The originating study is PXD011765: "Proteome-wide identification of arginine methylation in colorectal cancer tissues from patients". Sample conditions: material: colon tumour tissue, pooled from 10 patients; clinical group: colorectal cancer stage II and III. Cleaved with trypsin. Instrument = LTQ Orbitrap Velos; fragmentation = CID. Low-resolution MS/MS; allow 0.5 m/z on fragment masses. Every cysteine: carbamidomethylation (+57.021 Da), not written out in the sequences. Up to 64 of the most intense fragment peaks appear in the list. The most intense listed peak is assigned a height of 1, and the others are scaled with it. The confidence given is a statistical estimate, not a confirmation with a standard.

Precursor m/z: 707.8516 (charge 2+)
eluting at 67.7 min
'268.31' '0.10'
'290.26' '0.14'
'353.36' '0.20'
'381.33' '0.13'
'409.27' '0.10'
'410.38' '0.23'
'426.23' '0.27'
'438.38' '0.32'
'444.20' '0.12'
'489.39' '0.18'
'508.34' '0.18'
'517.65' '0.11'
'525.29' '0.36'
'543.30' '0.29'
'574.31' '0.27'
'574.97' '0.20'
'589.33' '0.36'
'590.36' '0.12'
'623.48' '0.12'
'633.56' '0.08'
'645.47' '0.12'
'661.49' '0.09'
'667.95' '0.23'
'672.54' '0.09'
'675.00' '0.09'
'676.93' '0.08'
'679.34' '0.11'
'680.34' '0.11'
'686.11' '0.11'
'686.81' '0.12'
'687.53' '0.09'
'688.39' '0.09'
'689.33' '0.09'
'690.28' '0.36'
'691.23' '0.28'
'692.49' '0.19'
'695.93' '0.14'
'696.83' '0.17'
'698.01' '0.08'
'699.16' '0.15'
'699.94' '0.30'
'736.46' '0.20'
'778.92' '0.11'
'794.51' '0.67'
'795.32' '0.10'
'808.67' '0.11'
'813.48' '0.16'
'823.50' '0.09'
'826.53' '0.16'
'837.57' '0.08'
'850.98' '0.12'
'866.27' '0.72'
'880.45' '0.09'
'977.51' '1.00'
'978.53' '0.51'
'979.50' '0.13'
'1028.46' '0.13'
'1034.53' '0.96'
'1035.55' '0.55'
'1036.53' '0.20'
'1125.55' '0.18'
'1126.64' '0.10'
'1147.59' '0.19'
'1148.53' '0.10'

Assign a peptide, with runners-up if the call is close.
GPILGPGSFPSDDR - confident

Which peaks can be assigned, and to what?
268.31 (b3), 290.26 (y2), 353.36 (a4), 381.33 (b4), 410.38 (a5), 438.38 (b5), 489.39 (y9^2+), 574.31 (y11^2+ or b7-18), 589.33 (y5), 590.36 (y5 isotope), 661.49 (b8-18), 679.34 (b8 or y13^2+), 699.16 (precursor-18^2+), 736.46 (y6), 823.50 (y7), 826.53 (b9), 880.45 (y8), 977.51 (y9), 978.53 (y9 isotope), 1034.53 (y10), 1035.55 (y10 isotope), 1125.55 (b12), 1126.64 (b12 isotope), 1147.59 (y11), 1148.53 (y11 isotope)

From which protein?
Histone-lysine N-methyltransferase 2D (KMT2D, O14686), residues 2758 to 2771.